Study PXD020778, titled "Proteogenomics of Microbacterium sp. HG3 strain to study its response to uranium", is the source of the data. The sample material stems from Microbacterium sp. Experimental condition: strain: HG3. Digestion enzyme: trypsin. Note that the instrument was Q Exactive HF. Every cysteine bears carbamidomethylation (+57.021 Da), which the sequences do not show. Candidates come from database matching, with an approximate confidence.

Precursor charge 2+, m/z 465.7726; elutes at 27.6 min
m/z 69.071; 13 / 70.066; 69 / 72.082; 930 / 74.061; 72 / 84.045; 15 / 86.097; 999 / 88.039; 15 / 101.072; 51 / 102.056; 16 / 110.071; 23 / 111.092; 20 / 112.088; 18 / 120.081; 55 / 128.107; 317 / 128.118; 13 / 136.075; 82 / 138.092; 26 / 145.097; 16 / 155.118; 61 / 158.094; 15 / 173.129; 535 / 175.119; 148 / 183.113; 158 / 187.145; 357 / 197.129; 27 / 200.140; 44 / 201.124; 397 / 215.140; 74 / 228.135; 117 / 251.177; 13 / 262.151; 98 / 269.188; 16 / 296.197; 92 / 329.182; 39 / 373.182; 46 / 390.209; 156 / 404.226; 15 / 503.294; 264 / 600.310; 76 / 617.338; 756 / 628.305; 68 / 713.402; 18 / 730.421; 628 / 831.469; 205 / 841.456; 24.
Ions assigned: imm(V) = 72.082, imm(T) = 74.061, imm(Q-NH3) = 84.045, imm(L/I) = 86.097, imm(Q) = 101.072, imm(R-NH3) = 112.088, y1-NH3+ = 158.094, a2+ = 173.129, y1+ = 175.119, b2-H2O+ = 183.113, TI-CO internal = 187.145, TI-H2O internal = 197.129, IN-CO internal = 200.140, b2+ = 201.124, TI internal = 215.140, IN internal = 228.135, y2+ = 262.151, b3-H2O+ = 296.197, TIN internal = 329.182, y3-NH3+ = 373.182, y3+ = 390.209, y4+ = 503.294, y5-NH3+ = 600.310, y5+ = 617.338, y6+ = 730.421, y7+ = 831.469
ID: VTINLQSR
Assignment confidence: near certain
Mods: none; Intensity explained: 88%; Bond coverage: 7 of 7; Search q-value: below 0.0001